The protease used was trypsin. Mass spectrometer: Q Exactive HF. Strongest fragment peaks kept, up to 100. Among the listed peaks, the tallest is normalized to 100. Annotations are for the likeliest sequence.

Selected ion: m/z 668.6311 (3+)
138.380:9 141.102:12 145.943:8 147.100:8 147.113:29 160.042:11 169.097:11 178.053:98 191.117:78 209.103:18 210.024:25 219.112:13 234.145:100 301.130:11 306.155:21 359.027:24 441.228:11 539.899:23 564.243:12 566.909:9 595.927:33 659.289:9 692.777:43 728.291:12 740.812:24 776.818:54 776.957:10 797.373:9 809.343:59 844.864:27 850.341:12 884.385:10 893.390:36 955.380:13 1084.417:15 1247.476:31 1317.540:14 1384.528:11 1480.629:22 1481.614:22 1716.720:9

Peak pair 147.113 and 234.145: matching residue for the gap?
Here the gap is 87.032, a match for serine (S) with its residue mass of 87.032.

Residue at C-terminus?
Lysine [K].

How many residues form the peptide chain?
Number of residues: 16.

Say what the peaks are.
y1 +K: 147.11
y2 +S: 234.15
y6: 797.37
y10: 1317.54
y10 2+: 659.29
y11 +Y: 1480.63
y11 2+: 740.81
y12 2+ +H: 809.34
y13 2+ +A: 844.86
y14 2+ +P: 893.39
y14 3+: 595.93
b2 +AF: 219.11
y14-H2O 2+: 884.39
a2: 191.12
PA-CO internal: 141.10
PA internal: 169.10
AH internal: 209.10
HY internal: 301.13
PAH internal: 306.16
EDRY internal: 564.24

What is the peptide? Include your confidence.
AFPAHYEFEDRYEDSK, very strong, 99%